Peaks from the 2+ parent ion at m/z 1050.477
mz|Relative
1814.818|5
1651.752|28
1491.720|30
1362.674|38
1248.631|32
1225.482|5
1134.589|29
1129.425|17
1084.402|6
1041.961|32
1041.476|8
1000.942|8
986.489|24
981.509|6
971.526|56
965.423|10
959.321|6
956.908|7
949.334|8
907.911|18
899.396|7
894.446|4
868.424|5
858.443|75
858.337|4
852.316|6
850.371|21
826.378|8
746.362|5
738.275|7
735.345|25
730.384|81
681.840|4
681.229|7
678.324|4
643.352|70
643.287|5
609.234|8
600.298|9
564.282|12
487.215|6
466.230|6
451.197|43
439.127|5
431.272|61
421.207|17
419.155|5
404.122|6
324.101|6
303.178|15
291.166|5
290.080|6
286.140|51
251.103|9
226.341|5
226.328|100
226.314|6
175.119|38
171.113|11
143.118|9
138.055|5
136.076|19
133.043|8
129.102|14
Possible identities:
1. VADYC[Carbamidomethyl]ENNYIQSPDKQR 99%
Theoretical neutral mass: 2098.9378 Da
Matched intensity: 70%
Bonds covered: 15 of 16
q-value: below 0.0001
Protein: Abl-interactor 2 (Abi2, A0ABK0L5F0)
Residues: 29-45
Species: Rattus norvegicus
Precursor neutral mass: 2098.939 Da
Order not shown by the fragments: P13-D14
Assigned peaks: 133.043 (imm C(cam)) | 136.076 (imm Y) | 143.118 (a2) | 171.113 (b2) | 175.119 (y1) | 286.140 (b3) | 290.080 (internal C[Carbamidomethyl]E) | 303.178 (y2) | 324.101 (internal YC[Carbamidomethyl]) | 404.122 (internal C[Carbamidomethyl]EN) | 431.272 (y3) | 439.127 (internal DYC[Carbamidomethyl]) | 609.234 (b5) | 643.352 (y5) | 681.840 (y11 2+) | 730.384 (y6) | 738.275 (b6) | 746.362 (y12 2+) | 826.378 (y13 2+) | 852.316 (b7) | 858.443 (y7) | 899.396 (b15 2+) | 907.911 (y14 2+) | 949.334 (b8-NH3) | 956.908 (y15-NH3 2+) | 965.423 (y15 2+) | 971.526 (y8) | 1000.942 (y16 2+) | 1041.476 (precursor-H2O 2+) | 1041.961 (precursor-NH3 2+) | 1129.425 (b9) | 1134.589 (y9) | 1225.482 (b10-NH3) | 1248.631 (y10) | 1362.674 (y11) | 1491.720 (y12) | 1651.752 (y13) | 1814.818 (y14)

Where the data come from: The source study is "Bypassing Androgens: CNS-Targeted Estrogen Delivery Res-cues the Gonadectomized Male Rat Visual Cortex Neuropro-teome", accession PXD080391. Species of origin: Rattus norvegicus. Recorded for this sample: strain: Brown Norway; material: visual cortex. Proteolysis was carried out with trypsin. Instrument: Orbitrap Exploris 480.